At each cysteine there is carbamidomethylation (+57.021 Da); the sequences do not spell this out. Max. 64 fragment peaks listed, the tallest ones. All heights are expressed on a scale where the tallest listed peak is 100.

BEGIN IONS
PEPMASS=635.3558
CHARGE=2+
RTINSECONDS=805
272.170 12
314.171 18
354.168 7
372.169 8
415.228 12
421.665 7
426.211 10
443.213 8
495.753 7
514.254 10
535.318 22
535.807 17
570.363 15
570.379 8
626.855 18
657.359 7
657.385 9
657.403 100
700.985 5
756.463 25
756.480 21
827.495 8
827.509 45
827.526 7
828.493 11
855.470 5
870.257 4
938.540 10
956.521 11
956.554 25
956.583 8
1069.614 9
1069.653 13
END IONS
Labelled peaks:
mz,ion
272.170,y2 +PR
570.379,y5 +GIK
657.403,y6 +S
756.480,y7 +V
827.509,y8 +A
956.554,y9 +E
1069.653,y10 +L
535.318,y10^2
314.171,b3 +AEL
443.213,b4 +E
514.254,b5 +A
938.540,y9-18
626.855,prec-17^2
Match: AELEAVSGIKPR
Reliability: 99%
Modified residues: none | Elemental formula: C55H96N16O18 | Calculated monoisotopic mass: 1268.7089 Da | Precursor mass error: -9.3 ppm | Matched intensity: 62% | Bonds covered: 7 of 11 | Source protein: GTPase Obg (obg, P0CB41) | Organism: Caulobacter vibrioides | Measured neutral mass: 1268.697 Da | Termini: one end was not made by the enzyme | Residues the ladder does not order: A1-E2, G8-K10, P11-R12

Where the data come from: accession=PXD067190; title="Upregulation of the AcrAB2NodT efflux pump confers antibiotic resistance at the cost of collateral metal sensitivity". The sample is from Caulobacter vibrioides. Conditions of this sample: material: whole cells (total protein fraction). Protein cleavage by trypsin. Instrument | timsTOF Pro.